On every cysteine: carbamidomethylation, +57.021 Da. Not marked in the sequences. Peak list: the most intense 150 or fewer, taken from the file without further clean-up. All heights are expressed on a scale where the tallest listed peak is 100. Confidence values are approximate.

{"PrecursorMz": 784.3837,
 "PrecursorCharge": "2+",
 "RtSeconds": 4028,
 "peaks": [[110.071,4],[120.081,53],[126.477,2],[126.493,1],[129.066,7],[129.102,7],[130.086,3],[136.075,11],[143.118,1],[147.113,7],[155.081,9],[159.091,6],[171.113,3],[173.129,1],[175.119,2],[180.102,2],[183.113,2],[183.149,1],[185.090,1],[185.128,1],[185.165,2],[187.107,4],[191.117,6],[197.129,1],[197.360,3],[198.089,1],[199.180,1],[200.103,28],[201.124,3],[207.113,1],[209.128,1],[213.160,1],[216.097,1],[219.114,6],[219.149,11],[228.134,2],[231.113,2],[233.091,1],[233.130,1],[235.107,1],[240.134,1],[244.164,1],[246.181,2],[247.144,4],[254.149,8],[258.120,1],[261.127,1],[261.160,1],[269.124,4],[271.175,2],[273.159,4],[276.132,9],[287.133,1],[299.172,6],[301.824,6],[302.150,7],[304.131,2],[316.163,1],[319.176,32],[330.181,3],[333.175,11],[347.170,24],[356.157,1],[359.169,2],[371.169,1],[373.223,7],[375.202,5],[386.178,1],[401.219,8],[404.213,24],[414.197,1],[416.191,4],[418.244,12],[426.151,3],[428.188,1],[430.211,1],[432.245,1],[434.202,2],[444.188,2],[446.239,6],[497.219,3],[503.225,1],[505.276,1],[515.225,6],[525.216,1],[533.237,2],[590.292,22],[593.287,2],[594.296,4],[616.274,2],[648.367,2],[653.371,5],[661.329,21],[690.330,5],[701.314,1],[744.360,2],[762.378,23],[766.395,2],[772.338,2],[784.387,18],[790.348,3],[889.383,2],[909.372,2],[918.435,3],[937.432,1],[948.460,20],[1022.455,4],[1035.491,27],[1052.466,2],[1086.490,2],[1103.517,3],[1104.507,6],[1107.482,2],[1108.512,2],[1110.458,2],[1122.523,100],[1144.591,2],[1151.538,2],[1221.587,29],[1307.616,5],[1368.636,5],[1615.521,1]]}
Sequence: AGAFVSSWTAWAGEK [confident]
Modifications: none
Precursor mass error: +3.9 ppm
Matched intensity: 68%
Bonds covered: 12 of 14
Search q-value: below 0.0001
Protein: UDENN domain-containing protein (SMACR_09128, A0A8S8ZGG5)
Protein positions: 587-601
Taxon: Sordaria macrospora
Stretches of unproven order: A1-G2, G13-E14
What each peak is:
  120.081 imm F
  129.066 b2
  129.102 y1-H2O
  130.086 y1-NH3
  147.113 y1
  159.091 imm W
  187.107 int(VS)
  191.117 int(AF-CO)
  200.103 b3
  219.114 int(AF)
  219.149 int(FV-CO)
  247.144 int(FV)
  276.132 int(GAF)
  319.176 a4
  333.175 y3
  347.170 b4
  359.169 int(WTA)
  375.202 int(GAFV)
  404.213 y4
  418.244 a5
  430.211 int(TAWA)
  444.188 int(WAGE)
  446.239 b5
  590.292 y5
  661.329 y6
  744.360 y7-H2O
  762.378 y7
  948.460 y8
  1035.491 y9
  1104.507 y10-H2O
  1122.523 y10
  1221.587 y11
Another precursor seems to contribute: YDFTSTHGLILGQDIEEADVK [z=3] - y2 246.181, y4 432.245, y6 690.330, b8 909.372, y8 918.435, b9 1022.455, y10 1103.517

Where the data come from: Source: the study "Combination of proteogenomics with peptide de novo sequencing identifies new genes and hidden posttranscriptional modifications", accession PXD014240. organism=Sordaria macrospora. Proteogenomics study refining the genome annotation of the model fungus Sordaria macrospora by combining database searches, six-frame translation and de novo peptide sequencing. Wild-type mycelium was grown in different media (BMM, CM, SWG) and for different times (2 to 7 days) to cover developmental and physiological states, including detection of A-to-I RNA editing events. Digest: trypsin.